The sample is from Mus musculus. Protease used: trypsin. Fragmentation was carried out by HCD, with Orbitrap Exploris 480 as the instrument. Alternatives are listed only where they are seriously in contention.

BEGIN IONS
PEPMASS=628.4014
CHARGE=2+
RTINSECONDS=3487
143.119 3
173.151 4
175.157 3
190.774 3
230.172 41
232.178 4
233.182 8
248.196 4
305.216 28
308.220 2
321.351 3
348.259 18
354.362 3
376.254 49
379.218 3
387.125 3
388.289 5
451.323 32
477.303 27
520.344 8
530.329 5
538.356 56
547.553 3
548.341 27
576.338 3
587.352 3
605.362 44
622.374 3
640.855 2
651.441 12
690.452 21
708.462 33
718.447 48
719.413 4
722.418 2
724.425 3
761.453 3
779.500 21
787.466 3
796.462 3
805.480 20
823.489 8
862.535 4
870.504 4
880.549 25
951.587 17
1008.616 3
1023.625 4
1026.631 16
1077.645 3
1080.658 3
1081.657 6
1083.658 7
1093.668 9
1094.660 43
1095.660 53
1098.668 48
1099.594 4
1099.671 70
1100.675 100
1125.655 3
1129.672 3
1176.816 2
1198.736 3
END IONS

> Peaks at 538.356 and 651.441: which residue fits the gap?
A residue mass of 113.084, that of leucine or isoleucine (L/I), matches the observed gap of 113.085.

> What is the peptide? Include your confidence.
[+304.2071]-ATAGISK[+304.2071]
Certainty: near certain

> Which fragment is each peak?
305.216 [whole tag], 348.259 [a1], 376.254 [b1], 451.323 [y1], 477.303 [b2], 520.344 [a3], 530.329 [b3-H2O], 538.356 [y2], 548.341 [b3], 587.352 [b4-H2O], 605.362 [b4], 651.441 [y3], 690.452 [y4-H2O], 708.462 [y4], 718.447 [b5], 779.500 [y5], 787.466 [b6-H2O], 805.480 [b6], 862.535 [y6-H2O], 880.549 [y6]

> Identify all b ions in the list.
b1, b2, b3, b4, b5 and b6.